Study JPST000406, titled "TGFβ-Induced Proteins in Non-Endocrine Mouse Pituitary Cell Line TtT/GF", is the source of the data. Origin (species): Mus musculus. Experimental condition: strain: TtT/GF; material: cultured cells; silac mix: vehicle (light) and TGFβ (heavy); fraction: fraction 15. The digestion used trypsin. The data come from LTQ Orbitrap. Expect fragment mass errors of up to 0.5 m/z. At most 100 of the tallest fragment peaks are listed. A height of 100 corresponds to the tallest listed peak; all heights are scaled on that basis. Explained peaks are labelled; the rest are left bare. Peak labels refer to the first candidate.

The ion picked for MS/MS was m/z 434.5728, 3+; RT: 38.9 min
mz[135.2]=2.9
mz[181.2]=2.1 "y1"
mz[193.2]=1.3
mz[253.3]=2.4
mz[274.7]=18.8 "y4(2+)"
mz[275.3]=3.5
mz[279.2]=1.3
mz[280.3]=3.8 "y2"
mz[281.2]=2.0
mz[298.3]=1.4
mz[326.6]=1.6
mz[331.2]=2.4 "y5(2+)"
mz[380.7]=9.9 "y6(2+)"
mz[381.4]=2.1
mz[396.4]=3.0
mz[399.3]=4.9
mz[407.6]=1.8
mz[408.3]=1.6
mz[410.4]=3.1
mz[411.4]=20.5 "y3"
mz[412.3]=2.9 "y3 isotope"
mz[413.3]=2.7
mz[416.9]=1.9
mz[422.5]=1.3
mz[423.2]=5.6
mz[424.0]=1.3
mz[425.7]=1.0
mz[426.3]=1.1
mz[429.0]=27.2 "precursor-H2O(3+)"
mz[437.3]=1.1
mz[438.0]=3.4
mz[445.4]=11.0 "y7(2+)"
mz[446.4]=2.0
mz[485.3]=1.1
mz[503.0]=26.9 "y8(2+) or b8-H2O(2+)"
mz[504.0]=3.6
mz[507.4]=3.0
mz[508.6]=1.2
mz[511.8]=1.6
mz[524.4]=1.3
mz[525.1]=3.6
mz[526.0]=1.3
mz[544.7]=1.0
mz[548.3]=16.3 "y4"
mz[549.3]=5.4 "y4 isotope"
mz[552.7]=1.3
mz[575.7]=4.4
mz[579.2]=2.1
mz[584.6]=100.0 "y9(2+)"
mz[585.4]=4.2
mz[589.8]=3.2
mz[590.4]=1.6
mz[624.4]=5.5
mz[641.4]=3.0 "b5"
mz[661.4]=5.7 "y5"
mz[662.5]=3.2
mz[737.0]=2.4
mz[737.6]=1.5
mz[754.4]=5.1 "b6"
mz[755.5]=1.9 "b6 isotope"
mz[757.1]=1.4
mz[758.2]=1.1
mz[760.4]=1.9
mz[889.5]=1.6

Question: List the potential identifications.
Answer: K(+6)YDEVLHMVR(+6) - 99%

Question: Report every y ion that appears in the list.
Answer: y1, y2, y3, y4, y5, y6, y7 and y9.

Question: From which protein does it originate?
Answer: Coatomer subunit alpha (Copa, Q8CIE6), residues 607 to 616.

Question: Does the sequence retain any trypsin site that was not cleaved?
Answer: Zero missed sites.